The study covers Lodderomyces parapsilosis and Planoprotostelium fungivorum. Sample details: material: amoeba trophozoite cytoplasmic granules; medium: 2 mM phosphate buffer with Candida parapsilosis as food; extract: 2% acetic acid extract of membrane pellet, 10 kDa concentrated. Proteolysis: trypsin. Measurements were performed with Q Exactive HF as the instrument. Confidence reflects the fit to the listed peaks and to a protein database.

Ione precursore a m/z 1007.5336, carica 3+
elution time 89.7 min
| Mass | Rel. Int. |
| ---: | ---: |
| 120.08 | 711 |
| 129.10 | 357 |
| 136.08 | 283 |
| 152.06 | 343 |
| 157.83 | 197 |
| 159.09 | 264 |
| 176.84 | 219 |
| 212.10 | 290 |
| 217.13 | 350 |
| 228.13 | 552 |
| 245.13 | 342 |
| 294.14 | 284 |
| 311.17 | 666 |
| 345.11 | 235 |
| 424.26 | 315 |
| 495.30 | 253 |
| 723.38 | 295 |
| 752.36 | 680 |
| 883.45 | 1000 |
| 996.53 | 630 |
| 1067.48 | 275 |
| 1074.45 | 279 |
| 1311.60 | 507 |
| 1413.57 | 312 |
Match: NPVLATTADILLINIFPFWEGTTMTNK (confidence 90%)
Mods: none
Molecular formula: C140H218N32O40S
Monoisotopic mass: 3019.5729 Da
Backbone bonds with an ion: 9 of 26
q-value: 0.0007
Observed mass: 3019.579 Da
Residues the ladder does not order: N1-P2, T6-D9, L11-F16, P17-F18, W19-E20, G21-K27
Explained peaks:
ion	m/z
b_9	883.45
imm F	120.08
y_7	752.36
b_3	311.17
b_10	996.53
internal IN	228.13
y_11	1311.60
y_1-18	129.10
internal FP-28	217.13
internal FP	245.13
b_4	424.26
b_2	212.10
b_3-17	294.14
y_9	1067.48
imm W	159.09
b_5	495.30